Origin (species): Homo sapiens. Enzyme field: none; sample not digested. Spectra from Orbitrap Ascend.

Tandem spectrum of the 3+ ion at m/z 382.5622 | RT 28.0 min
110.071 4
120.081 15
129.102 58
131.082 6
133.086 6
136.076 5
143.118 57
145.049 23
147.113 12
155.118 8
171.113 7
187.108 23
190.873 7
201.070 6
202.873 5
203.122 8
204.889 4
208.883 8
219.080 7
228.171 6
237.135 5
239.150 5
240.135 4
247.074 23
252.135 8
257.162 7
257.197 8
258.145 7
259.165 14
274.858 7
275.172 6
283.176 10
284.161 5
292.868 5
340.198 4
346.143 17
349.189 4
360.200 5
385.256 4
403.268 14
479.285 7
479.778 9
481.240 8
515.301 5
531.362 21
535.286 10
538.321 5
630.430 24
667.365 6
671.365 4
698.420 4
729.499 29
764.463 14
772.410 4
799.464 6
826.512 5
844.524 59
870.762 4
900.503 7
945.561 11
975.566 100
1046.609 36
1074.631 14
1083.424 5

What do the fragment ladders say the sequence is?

The precursor ion at m/z 382.5622 carries charge 3+, so its neutral mass is 1144.665 Da.

y ions, from the C-terminus, starting at water plus a proton (19.018):
y1 147.113: +128.095 = K
y2 275.172: +128.059 = Q
y3 403.268: +128.096 = K
y4 531.362: +128.094 = K
y5 630.430: +99.068 = V
y6 729.499: +99.069 = V
y7 844.524: +115.025 = D
y8 975.566: +131.042 = M
y9 1074.631: +99.065 = V
From the final y ion to the whole peptide (MH+): 71.04 = A

Answer: the peptide is AVMDVVKKQK, with calculated mass 1144.664 Da.

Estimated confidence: 99%
Ions assigned:
- 975.566: y8
- 844.524: y7
- 129.102: y1-H2O
- 143.118: a2
- 729.499: y6
- 630.430: y5
- 247.074: MD internal
- 531.362: y4
- 346.143: VMD internal
- 1074.631: y9
- 403.268: y3
- 147.113: y1
- 479.778: y8-NH3++
- 257.197: KK internal
- 171.113: b2
- 219.080: MD-CO internal
- 479.285: y8-H2O++
- 257.162: y2-H2O
- 258.145: y2-NH3
- 275.172: y2
- 228.171: VK internal
- 826.512: y7-H2O
- 385.256: y3-H2O